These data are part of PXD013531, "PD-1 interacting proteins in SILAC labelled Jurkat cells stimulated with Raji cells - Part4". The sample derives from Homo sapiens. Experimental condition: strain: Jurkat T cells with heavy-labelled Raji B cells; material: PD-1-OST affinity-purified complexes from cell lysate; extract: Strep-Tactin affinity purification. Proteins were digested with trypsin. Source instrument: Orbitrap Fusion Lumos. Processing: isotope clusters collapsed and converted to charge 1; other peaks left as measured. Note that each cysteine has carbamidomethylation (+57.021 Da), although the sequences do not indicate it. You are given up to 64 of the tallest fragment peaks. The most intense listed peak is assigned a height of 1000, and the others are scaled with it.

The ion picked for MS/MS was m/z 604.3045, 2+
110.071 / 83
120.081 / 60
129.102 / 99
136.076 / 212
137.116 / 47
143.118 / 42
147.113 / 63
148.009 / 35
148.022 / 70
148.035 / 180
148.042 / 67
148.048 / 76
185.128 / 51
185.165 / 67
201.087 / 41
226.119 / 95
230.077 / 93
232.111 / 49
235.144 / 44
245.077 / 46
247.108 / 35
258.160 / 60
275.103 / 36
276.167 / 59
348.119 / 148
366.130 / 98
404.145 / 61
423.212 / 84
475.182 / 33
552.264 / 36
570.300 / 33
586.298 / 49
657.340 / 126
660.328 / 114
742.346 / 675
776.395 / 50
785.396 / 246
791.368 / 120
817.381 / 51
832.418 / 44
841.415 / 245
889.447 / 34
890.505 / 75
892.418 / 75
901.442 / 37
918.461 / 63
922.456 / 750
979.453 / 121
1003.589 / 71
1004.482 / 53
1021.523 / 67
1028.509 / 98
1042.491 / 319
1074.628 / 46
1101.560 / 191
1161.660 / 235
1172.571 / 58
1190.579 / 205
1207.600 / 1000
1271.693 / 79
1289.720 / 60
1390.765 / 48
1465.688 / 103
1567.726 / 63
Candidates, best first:
1. WVHQACLQR(+10) (99%)
Elemental formula: C46[13C]6H80N14[15N]4O13S
Backbone bonds with an ion: 6 of 8
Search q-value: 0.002
Protein's organism: Homo sapiens
Order taken from the database: C6-Q8
Peak identities:
110.07,H immonium
185.13,y1
258.16,a2
423.21,b3
586.30,y4
657.34,y5
785.40,y6
922.46,y7
1004.48,y8-17
1021.52,y8
1207.60,p